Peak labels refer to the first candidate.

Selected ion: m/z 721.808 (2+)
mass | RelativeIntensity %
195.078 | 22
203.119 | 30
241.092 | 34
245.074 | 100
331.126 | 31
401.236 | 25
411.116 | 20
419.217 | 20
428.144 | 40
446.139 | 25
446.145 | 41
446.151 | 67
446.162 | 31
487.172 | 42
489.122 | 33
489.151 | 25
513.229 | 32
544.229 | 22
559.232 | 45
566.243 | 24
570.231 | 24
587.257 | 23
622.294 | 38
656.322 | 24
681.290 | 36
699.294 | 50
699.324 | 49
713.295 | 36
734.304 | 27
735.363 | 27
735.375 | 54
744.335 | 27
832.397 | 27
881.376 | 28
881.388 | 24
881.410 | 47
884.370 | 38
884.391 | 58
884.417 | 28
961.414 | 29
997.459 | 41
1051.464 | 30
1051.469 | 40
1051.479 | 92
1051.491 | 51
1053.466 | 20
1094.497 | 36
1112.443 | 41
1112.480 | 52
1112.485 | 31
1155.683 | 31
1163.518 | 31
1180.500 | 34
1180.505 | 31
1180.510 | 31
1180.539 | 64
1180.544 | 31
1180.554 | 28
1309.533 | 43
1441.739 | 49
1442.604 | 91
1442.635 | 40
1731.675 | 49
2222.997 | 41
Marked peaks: 245.074 = y2-H2O; 331.126 = b3; 428.144 = b4-H2O; 446.151 = b4; 544.229 = y5-H2O; 559.232 = b5; 681.290 = y6-H2O; 699.294 = y6; 713.295 = prec-NH3++; 881.376 = b8; 884.370 = y8; 997.459 = y9; 1051.479 = b10; 1112.485 = y10; 1180.510 = b11; 1442.604 = prec
Interpretation: DSQDLGQHGLEED [0.99]
Modifications: none
Matched intensity: 32%
Bonds covered: 7 of 12
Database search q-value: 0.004
Measured neutral mass: 1441.601 Da
Order taken from the database: D1-Q3, G6-Q7, G9-L10, E12-D13

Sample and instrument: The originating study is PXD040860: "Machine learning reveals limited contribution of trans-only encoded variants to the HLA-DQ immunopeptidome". Sample source (organism): Homo sapiens. The sample: run type: fraction series; strain: IHW09084; material: HLA-homozygous B lymphoblastoid cells; medium: RPMI with 15% fetal bovine serum and sodium pyruvate; extract: HLA-DQ-bound peptides (SPVL3 antibody affinity eluate); fraction: RP-HPLC fraction 16. There was no protease digestion in this experiment. The instrument in this experiment was TripleTOF 5600.